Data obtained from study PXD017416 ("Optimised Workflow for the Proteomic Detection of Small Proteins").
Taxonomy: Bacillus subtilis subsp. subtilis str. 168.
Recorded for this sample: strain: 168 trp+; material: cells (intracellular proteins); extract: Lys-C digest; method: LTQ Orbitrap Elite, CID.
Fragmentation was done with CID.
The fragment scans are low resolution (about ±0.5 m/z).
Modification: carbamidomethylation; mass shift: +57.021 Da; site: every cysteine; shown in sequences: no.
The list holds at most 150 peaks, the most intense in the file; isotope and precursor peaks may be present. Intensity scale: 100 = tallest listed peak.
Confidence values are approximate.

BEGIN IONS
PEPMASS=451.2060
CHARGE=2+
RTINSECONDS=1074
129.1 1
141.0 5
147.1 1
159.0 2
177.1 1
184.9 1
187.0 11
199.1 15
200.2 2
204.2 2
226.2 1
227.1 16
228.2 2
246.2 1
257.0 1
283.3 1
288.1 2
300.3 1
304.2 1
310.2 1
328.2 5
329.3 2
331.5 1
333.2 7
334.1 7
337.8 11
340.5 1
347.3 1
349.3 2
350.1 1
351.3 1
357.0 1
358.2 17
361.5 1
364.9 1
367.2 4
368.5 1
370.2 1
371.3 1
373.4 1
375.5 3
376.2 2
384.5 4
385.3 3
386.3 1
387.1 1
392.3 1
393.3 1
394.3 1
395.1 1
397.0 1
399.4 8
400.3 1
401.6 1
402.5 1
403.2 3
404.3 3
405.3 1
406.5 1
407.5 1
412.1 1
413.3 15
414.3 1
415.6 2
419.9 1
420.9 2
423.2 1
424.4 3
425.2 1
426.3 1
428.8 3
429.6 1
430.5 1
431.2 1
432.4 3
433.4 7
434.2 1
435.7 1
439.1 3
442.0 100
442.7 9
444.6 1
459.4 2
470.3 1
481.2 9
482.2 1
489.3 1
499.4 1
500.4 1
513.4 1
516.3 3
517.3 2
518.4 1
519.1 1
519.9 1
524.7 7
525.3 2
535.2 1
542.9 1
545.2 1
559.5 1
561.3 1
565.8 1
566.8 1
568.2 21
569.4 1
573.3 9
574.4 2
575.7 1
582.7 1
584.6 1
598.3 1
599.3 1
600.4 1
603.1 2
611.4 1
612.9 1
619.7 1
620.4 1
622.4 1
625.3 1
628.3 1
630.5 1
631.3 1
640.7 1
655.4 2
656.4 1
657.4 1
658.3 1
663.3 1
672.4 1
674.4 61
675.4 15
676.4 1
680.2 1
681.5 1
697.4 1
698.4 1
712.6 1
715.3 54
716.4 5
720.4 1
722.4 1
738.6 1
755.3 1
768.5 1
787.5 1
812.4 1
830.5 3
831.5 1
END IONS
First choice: ADFSNYGK [0.99]
PTMs: none; Chemical formula: C40H56N10O14; Theoretical neutral mass: 900.3977 Da; Mass error: -0.3 ppm; Share of listed intensity explained: 43%; Cleavages seen: 5 of 7; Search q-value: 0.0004; Termini: one end was not made by the enzyme; Residues whose order the peaks leave open: A1-D2, G7-K8
Labelled peaks: 442.0 [precursor-H2O^2], 715.3 [y6], 568.2 [y5], 358.2 [y6^2], 187.0 [b2], 481.2 [y4], 334.1 [b3], 716.4 [y6 iso1], 367.2 [y3], 403.2 [b4-H2O], 159.0 [a2], 204.2 [y2], 569.4 [y5 iso1], 482.2 [y4 iso1]